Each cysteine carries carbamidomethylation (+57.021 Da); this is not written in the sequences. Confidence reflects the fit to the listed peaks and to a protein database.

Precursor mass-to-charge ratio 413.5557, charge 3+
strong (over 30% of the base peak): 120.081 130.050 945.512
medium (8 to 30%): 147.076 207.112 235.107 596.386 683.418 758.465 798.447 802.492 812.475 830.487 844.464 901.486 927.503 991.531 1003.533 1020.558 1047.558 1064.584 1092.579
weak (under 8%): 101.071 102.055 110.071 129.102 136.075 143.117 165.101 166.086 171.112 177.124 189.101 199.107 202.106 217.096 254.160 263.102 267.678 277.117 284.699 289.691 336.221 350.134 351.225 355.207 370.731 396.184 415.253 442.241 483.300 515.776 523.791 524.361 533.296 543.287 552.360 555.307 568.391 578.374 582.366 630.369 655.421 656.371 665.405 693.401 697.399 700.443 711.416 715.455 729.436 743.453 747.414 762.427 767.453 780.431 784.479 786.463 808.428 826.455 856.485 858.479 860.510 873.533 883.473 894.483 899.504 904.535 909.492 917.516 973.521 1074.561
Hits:
1. TPRKLSFDFQ - confident, 99%
Formula: C57H87N15O16
Theoretical neutral mass: 1237.6455 Da
Precursor error: -0.2 ppm
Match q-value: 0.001
Protein: Tryptophan--tRNA ligase, cytoplasmic (WARS1, P23381)
Position in protein: 462-471
Measured neutral mass: 1237.645 Da
Annotated peaks: 101.071 = Q immonium | 120.081 = F immonium | 130.050 = y1-17 | 147.076 = y1 | 171.112 = a2 | 199.107 = b2 | 207.112 = internal-SF-28 | 217.096 = internal-SF-18 | 235.107 = internal-SF | 254.160 = internal-PR | 263.102 = internal-FD | 277.117 = y2-17 | 289.691 = b5-18(2+) | 350.134 = internal-SFD | 355.207 = b3 | 483.300 = b4 | 568.391 = a5 | 578.374 = b5-18 | 582.366 = internal-PRKLS | 596.386 = b5 | 655.421 = a6 | 665.405 = b6-18 | 683.418 = b6 | 729.436 = internal-PRKLSF | 802.492 = a7 | 812.475 = b7-18 | 830.487 = b7 | 917.516 = a8 | 927.503 = b8-18 | 945.512 = b8 | 1064.584 = a9 | 1074.561 = b9-18 | 1092.579 = b9

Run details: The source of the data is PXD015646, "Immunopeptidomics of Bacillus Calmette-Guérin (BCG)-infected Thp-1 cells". Protease: none. Measurements were performed with Orbitrap Fusion Lumos as the instrument.